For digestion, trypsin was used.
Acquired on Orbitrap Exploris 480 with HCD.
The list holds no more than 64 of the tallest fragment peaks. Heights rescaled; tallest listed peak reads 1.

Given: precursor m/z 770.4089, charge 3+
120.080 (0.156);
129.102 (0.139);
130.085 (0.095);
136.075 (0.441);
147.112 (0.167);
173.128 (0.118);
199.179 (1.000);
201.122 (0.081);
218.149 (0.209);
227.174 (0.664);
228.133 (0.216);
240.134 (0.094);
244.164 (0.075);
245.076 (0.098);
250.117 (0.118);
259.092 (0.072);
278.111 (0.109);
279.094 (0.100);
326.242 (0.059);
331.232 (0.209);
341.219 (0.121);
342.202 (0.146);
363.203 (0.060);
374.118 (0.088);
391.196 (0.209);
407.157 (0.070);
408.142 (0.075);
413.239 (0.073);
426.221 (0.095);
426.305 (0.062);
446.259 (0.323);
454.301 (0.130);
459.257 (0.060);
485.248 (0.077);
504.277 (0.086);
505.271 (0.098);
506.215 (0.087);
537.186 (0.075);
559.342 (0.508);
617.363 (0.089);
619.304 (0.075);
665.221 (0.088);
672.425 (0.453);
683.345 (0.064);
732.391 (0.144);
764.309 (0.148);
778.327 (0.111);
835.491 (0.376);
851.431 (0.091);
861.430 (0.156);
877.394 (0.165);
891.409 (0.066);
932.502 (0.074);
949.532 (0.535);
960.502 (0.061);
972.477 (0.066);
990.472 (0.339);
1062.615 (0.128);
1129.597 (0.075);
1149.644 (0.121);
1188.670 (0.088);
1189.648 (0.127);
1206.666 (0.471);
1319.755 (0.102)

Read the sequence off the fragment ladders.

From precursor m/z 770.4089 and charge 3+, the neutral mass comes to 2308.205 Da.

y ladder (C-terminus first), start = water + proton (19.018):
y1 147.112: +128.094 = K
y2 218.149: +71.037 = A
y3 331.232: +113.083 = L/I
y4 446.259: +115.027 = D
y5 559.342: +113.083 = L/I
y6 672.425: +113.083 = L/I
y7 835.491: +163.066 = Y
y8 949.532: +114.041 = N
y9 1062.615: +113.083 = L/I
y10 1149.644: +87.029 = S
y11 1206.666: +57.022 = G
y12 1319.755: +113.089 = L/I
From the end of the y ladder to the whole peptide (MH+): 989.46 = a gap, left open

b series, reading in from the N-terminus, initial value a proton (1.007):
b2 227.174: +226.167 = a gap consistent with L/I + L/I
b3 326.242: +99.068 = V
b ion 454.301: +128.059 = a gap, perhaps Q, or A + G
b ion 617.363: +163.062 = Y
b ion 732.391: +115.028 = D
b ion 861.430: +129.039 = E
b ion 990.472: +129.042 = E

So far the sequence reads {226.167}V{128.059}YDEELGSLNYLLDLAK, with masses in place of the unread parts. Leu and Ile weigh the same, so both are written L.

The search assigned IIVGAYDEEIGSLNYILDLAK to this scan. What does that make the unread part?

226.167: II, 226.168 by calculation
128.059: GA, 128.059 by calculation
Calculated mass 2308.220 Da; observed 2308.205 Da.

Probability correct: 0.99
Ions assigned: 129.102 y1-H2O; 130.085 y1-NH3; 136.075 imm(Y); 147.112 y1; 199.179 a2; 201.122 y2-NH3; 218.149 y2; 227.174 b2; 228.133 internal LN; 245.076 internal DE; 250.117 internal NY-CO; 259.092 internal EE; 278.111 internal NY; 279.094 internal YD; 326.242 b3; 331.232 y3; 341.219 internal IVGA; 342.202 internal ILD; 374.118 internal DEE; 391.196 internal LNY; 407.157 internal GAYD; 408.142 internal YDE; 413.239 internal LDLA; 426.305 a5; 446.259 y4; 454.301 b5; 504.277 internal LNYI; 559.342 y5; 617.363 b6; 672.425 y6; 732.391 b7; 835.491 y7; 861.430 b8; 932.502 y8-NH3; 949.532 y8; 990.472 b9; 1062.615 y9; 1149.644 y10; 1189.648 y11-NH3; 1206.666 y11; 1319.755 y12